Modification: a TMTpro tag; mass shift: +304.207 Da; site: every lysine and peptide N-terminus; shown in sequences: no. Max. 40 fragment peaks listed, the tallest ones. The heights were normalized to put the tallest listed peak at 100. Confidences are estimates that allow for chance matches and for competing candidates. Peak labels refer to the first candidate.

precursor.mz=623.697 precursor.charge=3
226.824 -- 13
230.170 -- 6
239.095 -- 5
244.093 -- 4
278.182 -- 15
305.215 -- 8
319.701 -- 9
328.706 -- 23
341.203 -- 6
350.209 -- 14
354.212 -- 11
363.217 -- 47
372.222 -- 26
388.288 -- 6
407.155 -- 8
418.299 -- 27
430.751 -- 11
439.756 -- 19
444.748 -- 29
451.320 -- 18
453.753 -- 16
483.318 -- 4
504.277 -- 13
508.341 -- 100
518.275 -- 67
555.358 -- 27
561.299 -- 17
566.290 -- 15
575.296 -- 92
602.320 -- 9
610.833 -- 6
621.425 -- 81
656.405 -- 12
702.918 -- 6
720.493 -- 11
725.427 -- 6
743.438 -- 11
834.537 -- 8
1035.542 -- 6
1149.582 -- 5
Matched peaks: 451.32 is y1; 508.34 is y2; 621.43 is y3; 720.49 is y4; 834.54 is y5; 418.30 is b1; 555.36 is b2; 278.18 is b2^2; 656.41 is b3; 328.71 is b3^2; 743.44 is b4; 372.22 is b4^2; 453.75 is b5^2; 1035.54 is b6; 518.28 is b6^2; 1149.58 is b7; 575.30 is b7^2; 319.70 is b3-H2O^2; 725.43 is b4-H2O; 363.22 is b4-H2O^2; 444.75 is b5-H2O^2; 566.29 is b7-H2O^2; 244.09 is EN internal; 407.16 is YEN internal; 305.22 is cleaved tag
Candidate sequences:
- IHTSYENVLGK: confident
PTMs: only the fixed ones
Elemental formula: C72[13C]14H139N17[15N]4O24
Share of listed intensity explained: 82%
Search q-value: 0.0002

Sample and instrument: The enzyme used for digestion was trypsin. Instrument for these spectra: Orbitrap Fusion Lumos.